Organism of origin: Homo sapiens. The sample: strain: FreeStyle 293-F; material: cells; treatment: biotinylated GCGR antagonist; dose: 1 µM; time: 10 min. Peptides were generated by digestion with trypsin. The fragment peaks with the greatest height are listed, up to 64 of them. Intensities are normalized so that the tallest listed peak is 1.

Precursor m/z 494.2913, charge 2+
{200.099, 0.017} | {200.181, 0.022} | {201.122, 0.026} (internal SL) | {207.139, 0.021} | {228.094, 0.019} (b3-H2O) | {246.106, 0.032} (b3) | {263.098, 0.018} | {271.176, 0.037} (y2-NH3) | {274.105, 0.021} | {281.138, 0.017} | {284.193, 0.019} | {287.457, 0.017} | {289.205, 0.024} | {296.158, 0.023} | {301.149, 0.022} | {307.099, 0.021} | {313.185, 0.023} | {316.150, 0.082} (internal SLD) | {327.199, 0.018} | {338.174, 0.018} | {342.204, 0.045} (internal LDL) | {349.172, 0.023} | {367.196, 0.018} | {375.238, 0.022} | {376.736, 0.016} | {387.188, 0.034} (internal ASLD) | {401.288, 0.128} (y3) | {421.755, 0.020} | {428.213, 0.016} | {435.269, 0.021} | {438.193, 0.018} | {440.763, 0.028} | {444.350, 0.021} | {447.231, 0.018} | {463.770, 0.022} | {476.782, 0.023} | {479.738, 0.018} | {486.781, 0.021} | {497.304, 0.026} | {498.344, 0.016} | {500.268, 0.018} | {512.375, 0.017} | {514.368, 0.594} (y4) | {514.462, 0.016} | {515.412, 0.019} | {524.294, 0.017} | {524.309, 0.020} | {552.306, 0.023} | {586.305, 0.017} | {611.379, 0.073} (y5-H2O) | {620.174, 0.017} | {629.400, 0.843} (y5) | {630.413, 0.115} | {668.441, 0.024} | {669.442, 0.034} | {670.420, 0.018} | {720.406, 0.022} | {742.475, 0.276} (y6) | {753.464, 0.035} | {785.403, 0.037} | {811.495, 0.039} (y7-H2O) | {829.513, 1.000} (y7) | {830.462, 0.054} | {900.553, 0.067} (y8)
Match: SASLDLLLR 0.99
Monoisotopic mass: 986.5760 Da | Precursor mass error: -8.1 ppm | Share of listed intensity explained: 74% | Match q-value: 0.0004 | Species: Homo sapiens | Neutral mass: 986.568 Da | Stretches of unproven order: L7-R9